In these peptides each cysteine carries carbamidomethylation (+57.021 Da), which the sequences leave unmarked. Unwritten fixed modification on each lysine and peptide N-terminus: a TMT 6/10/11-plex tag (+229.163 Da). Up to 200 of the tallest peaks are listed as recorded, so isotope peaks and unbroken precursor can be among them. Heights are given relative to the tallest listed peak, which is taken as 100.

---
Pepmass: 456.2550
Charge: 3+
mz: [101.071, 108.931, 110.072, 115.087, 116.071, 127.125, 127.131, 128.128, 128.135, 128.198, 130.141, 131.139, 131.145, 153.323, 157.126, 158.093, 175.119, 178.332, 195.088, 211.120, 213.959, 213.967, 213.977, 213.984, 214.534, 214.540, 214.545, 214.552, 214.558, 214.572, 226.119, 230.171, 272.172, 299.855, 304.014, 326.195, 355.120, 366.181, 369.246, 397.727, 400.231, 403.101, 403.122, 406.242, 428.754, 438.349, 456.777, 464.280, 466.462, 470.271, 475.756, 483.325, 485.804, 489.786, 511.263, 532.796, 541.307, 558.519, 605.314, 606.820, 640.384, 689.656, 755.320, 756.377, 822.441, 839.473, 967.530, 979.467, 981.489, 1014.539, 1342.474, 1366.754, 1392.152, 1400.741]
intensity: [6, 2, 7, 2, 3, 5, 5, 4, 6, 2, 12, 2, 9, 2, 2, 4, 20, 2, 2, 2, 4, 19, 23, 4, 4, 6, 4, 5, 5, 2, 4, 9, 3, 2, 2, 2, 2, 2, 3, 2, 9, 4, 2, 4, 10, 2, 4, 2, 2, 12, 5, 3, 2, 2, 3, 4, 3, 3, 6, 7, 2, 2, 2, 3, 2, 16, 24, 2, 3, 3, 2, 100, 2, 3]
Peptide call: RPQGGNQPQR
Estimated probability: 99%
Modifications: only the fixed ones
Elemental formula: C53[13C]4H96N21[15N]O17
Precursor error: +0.2 ppm
Explained intensity: 56%
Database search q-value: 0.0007
Precursor neutral mass: 1365.743 Da
Stretches of unproven order: G4-N6
Interpreted peaks: 101.071 (immonium Q); 127.125 (reporter ion); 127.131 (reporter ion); 128.128 (reporter ion); 128.135 (reporter ion); 130.141 (reporter ion); 131.139 (reporter ion); 131.145 (reporter ion); 158.093 (y1-NH3); 175.119 (y1); 230.171 (whole tag); 326.195 (b4-NH3++); 400.231 (y3); 475.756 (b7-NH3++); 483.325 (b2); 511.263 (y4-NH3); 532.796 (b8++); 756.377 (y7); 822.441 (b6-NH3); 839.473 (b6); 967.530 (b7); 981.489 (y9); 1366.754 (precursor)

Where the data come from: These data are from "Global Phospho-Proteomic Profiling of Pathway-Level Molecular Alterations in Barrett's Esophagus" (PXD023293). The sample was obtained from Homo sapiens. Peptides were generated by digestion with trypsin. Measured on Q Exactive HF-X. The software merged each recognised isotope cluster into one peak at charge 1.